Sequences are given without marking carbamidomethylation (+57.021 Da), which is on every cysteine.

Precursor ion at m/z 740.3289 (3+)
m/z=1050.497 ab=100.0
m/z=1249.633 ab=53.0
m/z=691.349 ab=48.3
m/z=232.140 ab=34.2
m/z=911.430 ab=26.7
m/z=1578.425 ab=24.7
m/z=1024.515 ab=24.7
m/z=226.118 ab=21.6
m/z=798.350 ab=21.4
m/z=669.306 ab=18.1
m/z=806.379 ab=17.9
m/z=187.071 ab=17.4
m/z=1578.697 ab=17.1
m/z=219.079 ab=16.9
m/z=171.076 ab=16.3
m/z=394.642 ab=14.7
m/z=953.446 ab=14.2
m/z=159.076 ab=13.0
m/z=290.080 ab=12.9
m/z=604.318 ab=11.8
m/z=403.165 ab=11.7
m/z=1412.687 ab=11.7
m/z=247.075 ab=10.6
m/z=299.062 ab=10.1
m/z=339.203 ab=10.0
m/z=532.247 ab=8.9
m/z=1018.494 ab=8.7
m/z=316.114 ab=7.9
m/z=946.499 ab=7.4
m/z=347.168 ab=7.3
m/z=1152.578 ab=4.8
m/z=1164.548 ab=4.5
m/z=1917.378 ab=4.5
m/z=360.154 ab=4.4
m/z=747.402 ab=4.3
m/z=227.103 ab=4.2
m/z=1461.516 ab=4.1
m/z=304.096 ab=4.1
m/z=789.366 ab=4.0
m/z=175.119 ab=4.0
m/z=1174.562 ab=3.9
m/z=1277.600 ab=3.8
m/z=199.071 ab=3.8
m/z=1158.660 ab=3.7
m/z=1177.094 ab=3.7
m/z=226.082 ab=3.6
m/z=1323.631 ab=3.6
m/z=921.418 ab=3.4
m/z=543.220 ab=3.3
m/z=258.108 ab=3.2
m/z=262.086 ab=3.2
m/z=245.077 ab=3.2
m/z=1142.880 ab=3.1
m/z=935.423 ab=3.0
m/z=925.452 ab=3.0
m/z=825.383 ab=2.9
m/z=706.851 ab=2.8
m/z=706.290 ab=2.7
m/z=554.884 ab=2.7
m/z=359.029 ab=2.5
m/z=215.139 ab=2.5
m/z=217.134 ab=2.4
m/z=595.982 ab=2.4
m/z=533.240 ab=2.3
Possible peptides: {"DMGTCEIYPQIIEHNAN[+0.9840]GR": 0.99}
Mods: deamidation on N17
Share of listed intensity explained: 37%
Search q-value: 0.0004
From protein: Beta'-coat protein (A0A3Q0KCM5)
Position in protein: 352-370
Residues whose order the peaks leave open: D1-M2, T4-I7, N15-A16
What each peak is: [(175.119, "y(1)"), (232.140, "y(2)"), (347.168, "y(3)"), (532.247, "y(5)"), (669.306, "y(6)"), (798.350, "y(7)"), (911.430, "y(8)"), (1024.515, "y(9)"), (1152.578, "y(10)"), (1249.633, "y(11)"), (1412.687, "y(12)"), (706.851, "y(12)++"), (247.075, "b(2)"), (304.096, "b(3)"), (219.079, "a(2)"), (339.203, "internal PQI"), (403.165, "internal CEI")]

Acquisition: Sample source (organism): Schistosoma mansoni. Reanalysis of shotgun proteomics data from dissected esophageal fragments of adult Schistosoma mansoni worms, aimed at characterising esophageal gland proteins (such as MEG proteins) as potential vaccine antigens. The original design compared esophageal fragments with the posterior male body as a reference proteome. Experimental condition: material: esophageal fragment of adult worm; time: adult, 45 days after mouse infection. Proteins were proteolysed with trypsin. Recorded on Q Exactive HF.